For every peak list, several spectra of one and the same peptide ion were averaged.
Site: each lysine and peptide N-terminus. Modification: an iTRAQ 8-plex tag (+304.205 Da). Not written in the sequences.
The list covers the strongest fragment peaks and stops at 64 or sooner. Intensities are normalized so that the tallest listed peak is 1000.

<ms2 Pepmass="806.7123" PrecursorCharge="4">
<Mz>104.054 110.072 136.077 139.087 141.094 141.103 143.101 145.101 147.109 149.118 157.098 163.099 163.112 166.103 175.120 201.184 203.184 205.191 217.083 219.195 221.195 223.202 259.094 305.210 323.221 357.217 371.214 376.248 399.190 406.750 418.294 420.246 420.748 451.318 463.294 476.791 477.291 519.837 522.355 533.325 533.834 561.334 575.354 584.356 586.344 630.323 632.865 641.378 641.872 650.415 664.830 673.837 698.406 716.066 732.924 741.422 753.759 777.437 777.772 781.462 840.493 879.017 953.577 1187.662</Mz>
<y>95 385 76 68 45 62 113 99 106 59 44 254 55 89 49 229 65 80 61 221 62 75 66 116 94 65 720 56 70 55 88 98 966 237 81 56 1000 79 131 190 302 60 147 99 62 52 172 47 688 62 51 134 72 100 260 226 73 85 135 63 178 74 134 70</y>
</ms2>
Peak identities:
110.072	H immonium
451.318	y1
777.772	b16+++ 13C
522.355	y2
305.210	intact tag
716.066	b14+++
104.054	M immonium
777.437	b16+++
136.077	Y immonium
879.017	b11++
753.759	b15+++
1187.662	b9
781.462	y4
586.344	b11+++
650.415	y3
561.334	b3
376.248	b1
First choice: AGQVLGELDHKPYEIALMQAK - 99%
Monoisotopic mass: 3222.8203 Da
Matched intensity: 19%
Cleavages seen: 11 of 20
Protein match: UPF0194 membrane protein YbhG (ybhG, P75777)
Position in protein: 68-88

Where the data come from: The biological source of the sample is Escherichia coli. The fragments were produced by HCD.